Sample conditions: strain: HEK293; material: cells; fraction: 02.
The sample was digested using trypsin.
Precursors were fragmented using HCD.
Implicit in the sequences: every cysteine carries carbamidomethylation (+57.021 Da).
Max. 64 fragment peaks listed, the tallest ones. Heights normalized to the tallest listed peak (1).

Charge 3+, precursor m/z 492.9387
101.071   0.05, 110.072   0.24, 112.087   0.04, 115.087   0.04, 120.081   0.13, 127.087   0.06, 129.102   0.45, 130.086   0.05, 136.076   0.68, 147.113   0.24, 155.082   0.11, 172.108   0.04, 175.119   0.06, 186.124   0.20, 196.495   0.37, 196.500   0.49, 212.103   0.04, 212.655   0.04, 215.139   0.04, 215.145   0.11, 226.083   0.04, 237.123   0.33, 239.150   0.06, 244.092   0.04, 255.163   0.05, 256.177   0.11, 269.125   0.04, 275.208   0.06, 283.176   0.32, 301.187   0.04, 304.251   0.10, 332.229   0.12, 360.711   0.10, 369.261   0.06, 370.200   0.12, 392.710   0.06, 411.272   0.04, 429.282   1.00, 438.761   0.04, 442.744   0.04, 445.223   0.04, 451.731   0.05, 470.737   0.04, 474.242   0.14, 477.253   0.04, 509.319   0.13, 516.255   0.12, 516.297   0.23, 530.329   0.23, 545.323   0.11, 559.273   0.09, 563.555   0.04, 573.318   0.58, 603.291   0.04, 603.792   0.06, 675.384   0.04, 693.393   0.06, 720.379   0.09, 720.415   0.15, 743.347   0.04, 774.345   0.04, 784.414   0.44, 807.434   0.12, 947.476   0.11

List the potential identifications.
VRIM[Oxidation]GPNYTPGKK, confident

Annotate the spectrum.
{"y4+": 429.282, "Imm-Y": 136.076, "b5+": 573.318, "y1-H2O+": 129.102, "b7+": 784.414, "internal PGK": 283.176, "y1+": 147.113, "y5+": 530.329, "b4+": 516.297, "internal GK": 186.124, "b7-CH4SO+": 720.415, "b8++": 474.242, "b2-NH3++": 120.081, "b5-CH4SO+": 509.319, "y7+": 807.434, "y3+": 332.229, "b9-NH3++": 516.255, "y4++": 215.145, "internal GP": 155.082, "a5+": 545.323, "b8+": 947.476, "b2+": 256.177, "b2-NH3+": 239.150, "internal GP-CO": 127.087, "y6+": 693.393, "b7++": 392.710, "y2+": 275.208, "b3+": 369.261, "y1-NH3+": 130.086, "internal PN": 212.103, "y4-H2O+": 411.272, "internal GPN": 269.125, "y6-H2O+": 675.384, "Imm-R-NH3": 112.087}

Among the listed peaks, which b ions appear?
b2, b3, b4, b5, b7 and b8.

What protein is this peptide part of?
Elongation factor 2 (EEF2, P13639), residues 427 to 439.

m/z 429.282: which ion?
Peak m/z 429.282 -> y4+: the last 4 residues (PGKK), charge 1+.